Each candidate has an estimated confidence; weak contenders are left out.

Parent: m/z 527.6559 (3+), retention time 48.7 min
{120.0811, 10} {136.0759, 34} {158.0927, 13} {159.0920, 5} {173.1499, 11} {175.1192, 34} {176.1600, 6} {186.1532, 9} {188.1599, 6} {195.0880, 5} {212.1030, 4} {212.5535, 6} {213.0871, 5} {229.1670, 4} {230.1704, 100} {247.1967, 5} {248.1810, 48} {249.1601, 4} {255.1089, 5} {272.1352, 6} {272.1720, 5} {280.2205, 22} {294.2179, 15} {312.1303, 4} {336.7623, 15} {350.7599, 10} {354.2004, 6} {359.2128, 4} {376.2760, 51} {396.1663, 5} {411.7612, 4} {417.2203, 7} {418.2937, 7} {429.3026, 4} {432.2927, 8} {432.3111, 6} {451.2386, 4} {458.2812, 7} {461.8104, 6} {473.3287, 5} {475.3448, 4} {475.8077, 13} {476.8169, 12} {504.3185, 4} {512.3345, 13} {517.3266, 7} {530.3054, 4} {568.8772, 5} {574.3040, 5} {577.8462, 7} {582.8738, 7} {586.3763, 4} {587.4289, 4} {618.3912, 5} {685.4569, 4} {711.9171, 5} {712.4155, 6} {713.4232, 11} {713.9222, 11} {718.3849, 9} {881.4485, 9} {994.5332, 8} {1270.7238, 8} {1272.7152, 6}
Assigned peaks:
ion	m/z
y1	175.12
y4	417.22
y5	530.31
y7	718.38
y8	881.45
y9	994.53
b1	587.43
b1²⁺	294.22
b2²⁺	350.76
b3²⁺	432.29
b4²⁺	475.81
b6²⁺	582.87
b7²⁺	618.39
y1-NH3	158.09
y2-NH3	272.14
b5-H2O²⁺	517.33
Imm-Y	136.08
whole tag	230.17
Peptide matches:
  [TMT6plex]-K[TMT6plex]IYSTLAGNR (0.99)
Modified residues: a TMT 6/10/11-plex tag on the N-terminus and a TMT 6/10/11-plex tag on K1
Elemental formula: C65[13C]8H123N17[15N]2O19
Share of listed intensity explained: 43%
Backbone bonds with an ion: 8 of 9
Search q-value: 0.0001

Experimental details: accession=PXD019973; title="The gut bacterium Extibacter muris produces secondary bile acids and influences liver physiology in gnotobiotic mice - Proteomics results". The origin of the sample is Mus musculus. The proteins underwent trypsin digestion. Note that the instrument was Q Exactive HF.